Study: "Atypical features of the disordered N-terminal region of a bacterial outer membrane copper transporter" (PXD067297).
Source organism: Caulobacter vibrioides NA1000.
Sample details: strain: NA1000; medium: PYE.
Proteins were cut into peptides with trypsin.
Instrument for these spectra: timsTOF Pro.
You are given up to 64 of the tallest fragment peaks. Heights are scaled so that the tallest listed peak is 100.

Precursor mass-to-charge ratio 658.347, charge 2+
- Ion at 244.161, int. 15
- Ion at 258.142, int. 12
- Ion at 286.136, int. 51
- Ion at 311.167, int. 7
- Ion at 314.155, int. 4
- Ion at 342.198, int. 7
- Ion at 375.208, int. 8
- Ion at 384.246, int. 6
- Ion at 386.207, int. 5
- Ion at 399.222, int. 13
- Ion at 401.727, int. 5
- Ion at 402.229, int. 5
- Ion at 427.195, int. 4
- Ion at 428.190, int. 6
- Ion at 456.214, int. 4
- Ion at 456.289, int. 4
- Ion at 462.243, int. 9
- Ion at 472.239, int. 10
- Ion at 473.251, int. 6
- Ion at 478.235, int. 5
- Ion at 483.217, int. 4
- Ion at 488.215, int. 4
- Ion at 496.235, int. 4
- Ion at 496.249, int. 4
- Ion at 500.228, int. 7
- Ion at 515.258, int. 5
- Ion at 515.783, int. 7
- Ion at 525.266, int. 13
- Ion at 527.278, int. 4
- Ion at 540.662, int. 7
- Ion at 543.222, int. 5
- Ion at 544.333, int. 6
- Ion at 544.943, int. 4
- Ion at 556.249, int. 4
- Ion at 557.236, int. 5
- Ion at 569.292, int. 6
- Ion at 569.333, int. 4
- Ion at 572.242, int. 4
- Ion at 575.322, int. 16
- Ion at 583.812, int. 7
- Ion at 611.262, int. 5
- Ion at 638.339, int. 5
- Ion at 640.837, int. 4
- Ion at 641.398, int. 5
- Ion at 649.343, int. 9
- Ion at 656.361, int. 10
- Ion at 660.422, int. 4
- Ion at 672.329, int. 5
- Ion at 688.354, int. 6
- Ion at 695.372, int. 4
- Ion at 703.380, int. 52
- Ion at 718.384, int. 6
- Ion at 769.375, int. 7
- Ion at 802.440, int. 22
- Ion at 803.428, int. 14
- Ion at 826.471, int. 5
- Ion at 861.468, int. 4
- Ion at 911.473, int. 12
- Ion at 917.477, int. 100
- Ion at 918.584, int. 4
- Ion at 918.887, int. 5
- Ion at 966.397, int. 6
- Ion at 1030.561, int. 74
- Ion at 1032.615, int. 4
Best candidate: DGLLDVQLSMPK
Certainty: secure
Modified residues: none
Chemical formula: C57H98N14O19S
Monoisotopic mass: 1314.6853 Da
Cleavages seen: 8 of 11
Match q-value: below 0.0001
Protein match: Organic hydroperoxide resistance protein (CCNA_00963, A0A0H3C6V9)
Protein positions: 23-34
Observed mass: 1314.679 Da
Order not shown by the fragments: D1-L3, P11-K12
Fragment assignments: y8 917.477 | y9 1030.561 | y6 703.380 | b3 286.136 | y7 802.440 | y5 575.322 | y2 244.161 | b4 399.222 | a3 258.142 | y4 462.243 | precursor-18^2+ 649.343 | y3 375.208 | y9^2+ 515.783 | y7^2+ 401.727 | b5-18 496.235